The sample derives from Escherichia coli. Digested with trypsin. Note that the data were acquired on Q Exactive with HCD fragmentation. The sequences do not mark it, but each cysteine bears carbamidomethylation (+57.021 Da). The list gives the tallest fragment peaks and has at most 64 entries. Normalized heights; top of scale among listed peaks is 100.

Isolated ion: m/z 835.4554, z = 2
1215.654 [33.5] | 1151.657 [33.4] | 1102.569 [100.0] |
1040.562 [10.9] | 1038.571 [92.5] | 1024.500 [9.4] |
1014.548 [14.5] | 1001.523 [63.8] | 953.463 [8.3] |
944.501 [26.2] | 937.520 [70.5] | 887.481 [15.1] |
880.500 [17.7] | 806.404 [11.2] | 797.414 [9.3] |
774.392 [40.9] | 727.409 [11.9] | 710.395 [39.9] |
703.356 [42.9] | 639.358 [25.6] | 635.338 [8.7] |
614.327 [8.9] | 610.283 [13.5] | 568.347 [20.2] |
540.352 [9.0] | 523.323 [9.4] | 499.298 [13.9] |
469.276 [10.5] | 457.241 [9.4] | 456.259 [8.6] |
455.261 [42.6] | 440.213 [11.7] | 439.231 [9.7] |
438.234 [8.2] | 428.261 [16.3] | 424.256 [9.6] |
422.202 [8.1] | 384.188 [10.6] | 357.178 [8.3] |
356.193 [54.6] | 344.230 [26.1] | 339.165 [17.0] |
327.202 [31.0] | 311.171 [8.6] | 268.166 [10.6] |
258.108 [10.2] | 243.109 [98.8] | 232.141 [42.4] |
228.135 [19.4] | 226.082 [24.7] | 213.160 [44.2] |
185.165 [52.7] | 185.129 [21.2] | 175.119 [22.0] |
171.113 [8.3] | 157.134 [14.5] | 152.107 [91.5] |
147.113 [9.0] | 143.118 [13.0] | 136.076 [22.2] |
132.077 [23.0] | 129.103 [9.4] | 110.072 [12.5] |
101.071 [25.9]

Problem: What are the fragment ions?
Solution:
175.119,y1
232.141,y2
428.261,y3
499.298,y4
703.356,y6
774.392,y7
887.481,y8
944.501,y9
1001.523,y10
1102.569,y11
1215.654,y12
213.160,b2
327.202,b3
455.261,b4
568.347,b5
639.358,y6-CH4SO
710.395,y7-CH4SO
880.500,y9-CH4SO
937.520,y10-CH4SO
1038.571,y11-CH4SO
1151.657,y12-CH4SO
438.234,b4-NH3
185.165,a2
540.352,a5
228.135,GGL internal
356.193,INQ internal
457.241,NQLT internal
469.276,INQL internal
101.071,Q immonium

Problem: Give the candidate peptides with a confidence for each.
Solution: VINQLTGGLAGM[Oxidation]AK[Crotonyl]GR
Posterior probability: 99%
Could also be: none in contention

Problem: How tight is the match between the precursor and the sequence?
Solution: The mass error is -1.1 ppm, as the calculated m/z is 835.4563.

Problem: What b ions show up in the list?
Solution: b2, b3, b4 and b5.

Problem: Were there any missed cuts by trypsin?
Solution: There are none.